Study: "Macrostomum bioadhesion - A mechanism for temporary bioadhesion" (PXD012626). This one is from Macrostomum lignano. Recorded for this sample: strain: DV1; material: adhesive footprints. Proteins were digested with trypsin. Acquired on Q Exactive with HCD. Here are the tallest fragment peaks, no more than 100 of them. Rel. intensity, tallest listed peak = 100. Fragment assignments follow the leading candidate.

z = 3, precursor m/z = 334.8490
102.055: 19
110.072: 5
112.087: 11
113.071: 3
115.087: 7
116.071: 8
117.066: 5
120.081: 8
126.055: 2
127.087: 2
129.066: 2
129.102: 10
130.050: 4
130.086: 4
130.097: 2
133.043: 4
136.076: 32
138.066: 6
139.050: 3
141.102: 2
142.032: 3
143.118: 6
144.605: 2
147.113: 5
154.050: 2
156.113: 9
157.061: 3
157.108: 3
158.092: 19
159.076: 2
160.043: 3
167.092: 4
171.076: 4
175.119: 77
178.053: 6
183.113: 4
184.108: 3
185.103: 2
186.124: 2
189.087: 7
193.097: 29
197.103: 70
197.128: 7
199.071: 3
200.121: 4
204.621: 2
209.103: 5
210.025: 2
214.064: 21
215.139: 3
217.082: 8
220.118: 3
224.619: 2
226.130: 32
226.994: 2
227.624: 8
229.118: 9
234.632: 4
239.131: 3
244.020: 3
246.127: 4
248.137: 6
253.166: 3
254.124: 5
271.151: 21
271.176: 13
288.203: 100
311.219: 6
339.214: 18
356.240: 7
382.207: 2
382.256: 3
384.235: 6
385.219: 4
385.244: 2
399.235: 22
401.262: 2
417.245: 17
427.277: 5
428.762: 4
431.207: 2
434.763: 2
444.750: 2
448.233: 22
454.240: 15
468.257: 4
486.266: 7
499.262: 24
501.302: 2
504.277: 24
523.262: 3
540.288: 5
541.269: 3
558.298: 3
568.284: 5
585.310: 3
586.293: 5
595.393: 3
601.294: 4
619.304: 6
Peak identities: 175.119 [y1 +R]; 288.203 [y2 +L]; 144.605 [y2 2+]; 417.245 [y3 +E]; 504.277 [y4 +S]; 619.304 [y5 +D]; 444.750 [y7 2+ +RL]; 271.151 [b2 +[Carbamidomethyl]-GR]; 384.235 [b3 +L]; 499.262 [b4 +D]; 586.293 [b5 +S]; 157.108 [y1-H2O]; 158.092 [y1-NH3]; 271.176 [y2-NH3]; 399.235 [y3-H2O]; 200.121 [y3-H2O 2+]; 486.266 [y4-H2O]; 601.294 [y5-H2O]; 254.124 [b2-NH3]; 184.108 [b3-NH3 2+]; 568.284 [b5-H2O]; 356.240 [a3]; 558.298 [a5]; 189.087 [internal SE-CO]; 199.071 [internal SE-H2O]; 217.082 [internal SE]; 229.118 [internal LD]; 385.219 [internal RLD]; 102.055 [Imm-E]; 112.087 [Imm-R-NH3]
Best match: [Carbamidomethyl]-GRLDSELR (fairly confident)
Calculated mass: 1001.5254 Da
Error: -0.2 ppm
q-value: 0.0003
Neutral mass: 1001.525 Da